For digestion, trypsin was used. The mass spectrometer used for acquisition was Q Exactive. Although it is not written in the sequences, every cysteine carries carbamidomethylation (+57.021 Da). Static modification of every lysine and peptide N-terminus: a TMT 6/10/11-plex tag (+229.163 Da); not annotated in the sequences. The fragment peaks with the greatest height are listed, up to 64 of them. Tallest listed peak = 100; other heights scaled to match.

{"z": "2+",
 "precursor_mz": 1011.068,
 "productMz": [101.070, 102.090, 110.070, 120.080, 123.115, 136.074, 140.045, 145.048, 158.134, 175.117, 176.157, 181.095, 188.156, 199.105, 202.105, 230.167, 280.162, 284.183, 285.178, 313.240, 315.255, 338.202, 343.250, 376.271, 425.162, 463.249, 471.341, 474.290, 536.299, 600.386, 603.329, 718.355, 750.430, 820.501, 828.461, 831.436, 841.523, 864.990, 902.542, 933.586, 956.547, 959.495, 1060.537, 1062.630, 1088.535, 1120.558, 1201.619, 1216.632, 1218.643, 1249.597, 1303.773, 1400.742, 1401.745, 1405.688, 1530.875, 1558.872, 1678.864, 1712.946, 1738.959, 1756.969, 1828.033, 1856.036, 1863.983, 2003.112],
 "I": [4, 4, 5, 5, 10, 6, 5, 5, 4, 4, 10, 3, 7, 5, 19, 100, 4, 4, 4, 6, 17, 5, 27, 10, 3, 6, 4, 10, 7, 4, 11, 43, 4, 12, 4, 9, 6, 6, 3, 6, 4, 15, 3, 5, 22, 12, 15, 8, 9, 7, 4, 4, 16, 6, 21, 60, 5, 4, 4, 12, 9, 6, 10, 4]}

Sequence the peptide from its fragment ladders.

Precursor (2+) at m/z 1011.068: neutral mass 2020.121 Da.

y series from the C-terminal end, starting value H2O + H+ (19.018):
y? 463.249: +444.231 = residues not identified by this step
y? 820.501: +357.252 = K(+229.16)
y? 933.586: +113.085 = L/I
y? 1062.630: +129.044 = E
y? 1303.773: +241.143 = a mass that would fit L/I + Q
y? 1678.864: +375.091 = residues not identified by this step
Mass difference, last y ion to MH+: 342.26 = L/I with the terminal +229.16

We read the b series from the N-terminus, starting from a proton (1.007):
b1 343.250: +342.243 = L/I with the terminal +229.16
b2 474.290: +131.040 = M
b3 603.329: +129.039 = E
b4 718.355: +115.026 = D
b5 831.436: +113.081 = L/I
b6 959.495: +128.059 = Q
b7 1088.535: +129.040 = E
b8 1201.619: +113.084 = L/I
b9 1558.872: +357.253 = K(+229.16)
b11 1756.969: +198.097 = a mass that would fit P + T
b12 1856.036: +99.067 = V
Beyond the last b ion, up to the whole peptide (MH+, less water): 147.08 = F

These singly charged ions give only part of the sequence: LMEDLQELK<gap 198.097>VF. Read L as L or I.

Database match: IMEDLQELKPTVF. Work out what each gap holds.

Gap 198.097 -> PT (198.100)
Its calculated mass is 2020.132 Da, and the precursor gives 2020.121.

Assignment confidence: 99%
Peak annotations: 230.167 [intact tag] | 1558.872 [b9] | 718.355 [b4] | 343.250 [b1] | 1088.535 [b7] | 1530.875 [a9] | 315.255 [a1] | 1201.619 [b8] | 959.495 [b6] | 820.501 [y5] | 1756.969 [b11] | 603.329 [b3] | 474.290 [b2] | 831.436 [b5] | 1828.033 [a12] | 1856.036 [b12] | 933.586 [y6] | 463.249 [y4] | 1678.864 [y12] | 120.080 [immonium F] | 199.105 [internal PT] | 1062.630 [y7] | 1303.773 [y9] | 1738.959 [b11-H2O] | 828.461 [b10++] | 471.341 [internal LK] | 101.070 [immonium Q] | 600.386 [internal ELK] | 181.095 [internal PT-H2O] | 1060.537 [a7]